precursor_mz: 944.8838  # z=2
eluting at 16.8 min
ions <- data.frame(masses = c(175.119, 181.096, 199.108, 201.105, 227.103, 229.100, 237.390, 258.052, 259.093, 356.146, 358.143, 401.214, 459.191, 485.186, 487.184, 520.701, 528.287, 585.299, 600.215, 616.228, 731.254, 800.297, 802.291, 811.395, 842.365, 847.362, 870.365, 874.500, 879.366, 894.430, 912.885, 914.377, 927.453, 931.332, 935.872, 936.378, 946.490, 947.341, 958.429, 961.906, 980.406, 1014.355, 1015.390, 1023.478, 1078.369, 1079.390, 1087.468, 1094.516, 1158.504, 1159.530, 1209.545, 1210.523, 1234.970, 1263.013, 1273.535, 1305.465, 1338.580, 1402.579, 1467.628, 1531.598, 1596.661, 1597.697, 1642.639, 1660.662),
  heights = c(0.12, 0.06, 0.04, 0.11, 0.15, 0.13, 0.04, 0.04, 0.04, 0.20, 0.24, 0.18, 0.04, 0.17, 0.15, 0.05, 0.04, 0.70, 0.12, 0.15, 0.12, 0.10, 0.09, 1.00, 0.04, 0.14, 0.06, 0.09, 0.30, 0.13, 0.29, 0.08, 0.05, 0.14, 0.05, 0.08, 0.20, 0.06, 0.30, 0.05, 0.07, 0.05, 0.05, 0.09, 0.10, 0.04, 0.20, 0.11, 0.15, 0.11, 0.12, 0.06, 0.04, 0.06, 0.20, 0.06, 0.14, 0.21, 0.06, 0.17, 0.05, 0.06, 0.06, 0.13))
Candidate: MPEEEDAEM[Oxidation]PEPSPER (0.99)
Monoisotopic mass: 1887.7503 Da
Precursor mass error: +1.5 ppm
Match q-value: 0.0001
Observed mass: 1887.753 Da
Peak identities: 175.119 [y1], 199.108 [internal-PE-CO], 201.105 [a2], 227.103 [internal-PE], 229.100 [b2], 259.093 [internal-EE], 356.146 [internal-PEE], 358.143 [b3], 401.214 [y3], 459.191 [a4], 485.186 [internal-PEEE], 487.184 [b4], 585.299 [y5], 600.215 [internal-PEEED], 616.228 [b5], 731.254 [b6], 802.291 [b7], 811.395 [y7], 847.362 [y15-CH4SO++], 879.366 [y15++], 894.430 [y8-CH4SO], 912.885 [prec-CH4SO++], 931.332 [b8], 935.872 [prec-H2O++], 936.378 [prec-H2O++ M+1], 958.429 [y8], 1023.478 [y9-CH4SO], 1078.369 [b9], 1087.468 [y9], 1094.516 [y10-CH4SO], 1158.504 [y10], 1273.535 [y11], 1338.580 [y12-CH4SO], 1402.579 [y12], 1467.628 [y13-CH4SO], 1596.661 [y14-CH4SO], 1642.639 [y14-H2O], 1660.662 [y14]

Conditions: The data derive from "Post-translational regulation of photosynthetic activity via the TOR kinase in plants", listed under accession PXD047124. The sample was prepared from Nicotiana benthamiana. The sample: material: leaf; treatment: biotin labelling; extract: streptavidin enrichment of biotinylated proteins. Peptides were generated by digestion with trypsin. Instrument = Q Exactive; fragmentation = HCD.